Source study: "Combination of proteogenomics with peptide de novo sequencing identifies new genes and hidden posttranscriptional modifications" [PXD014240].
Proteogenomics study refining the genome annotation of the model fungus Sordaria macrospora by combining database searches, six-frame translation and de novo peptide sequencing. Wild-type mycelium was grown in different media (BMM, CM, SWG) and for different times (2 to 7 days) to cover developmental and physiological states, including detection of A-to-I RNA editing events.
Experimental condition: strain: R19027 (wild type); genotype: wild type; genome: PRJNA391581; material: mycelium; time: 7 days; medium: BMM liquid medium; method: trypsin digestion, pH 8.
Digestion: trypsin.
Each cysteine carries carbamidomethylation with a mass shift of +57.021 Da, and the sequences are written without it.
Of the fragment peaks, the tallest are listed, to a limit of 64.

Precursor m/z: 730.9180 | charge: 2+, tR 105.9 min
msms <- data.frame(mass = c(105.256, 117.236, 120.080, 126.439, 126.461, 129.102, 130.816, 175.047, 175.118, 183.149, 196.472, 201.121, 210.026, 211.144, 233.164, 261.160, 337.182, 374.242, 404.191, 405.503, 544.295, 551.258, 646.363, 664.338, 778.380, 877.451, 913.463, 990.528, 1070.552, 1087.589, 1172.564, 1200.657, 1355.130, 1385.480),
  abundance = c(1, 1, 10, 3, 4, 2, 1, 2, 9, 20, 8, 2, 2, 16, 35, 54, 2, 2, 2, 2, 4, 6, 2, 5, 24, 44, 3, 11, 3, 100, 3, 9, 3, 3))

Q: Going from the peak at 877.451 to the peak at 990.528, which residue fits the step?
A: It works out to 113.077, which fits leucine or isoleucine (L/I) (residue mass 113.084).

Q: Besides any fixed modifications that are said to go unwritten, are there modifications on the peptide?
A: No, none.

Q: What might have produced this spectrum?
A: LFLPIVNLFNDR
Assignment confidence: 99%

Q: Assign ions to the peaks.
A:
ion	m/z
y1 +R	175.118
y3 +ND	404.191
y4 +F	551.258
y5 +L	664.338
y6 +N	778.380
y7 +V	877.451
y8 +I	990.528
y9 +P	1087.589
y9^2+	544.295
y10 +L	1200.657
b2 +LF	261.160
b3 +L	374.242
y9-NH3	1070.552
a2	233.164
LP-CO internal	183.149
LP internal	211.144
F immonium	120.080

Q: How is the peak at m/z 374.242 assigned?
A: The peak at m/z 374.242 is b3: the first 3 residues (LFL), charge 1+.

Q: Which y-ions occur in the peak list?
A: y1, y3, y4, y5, y6, y7, y8, y9 and y10.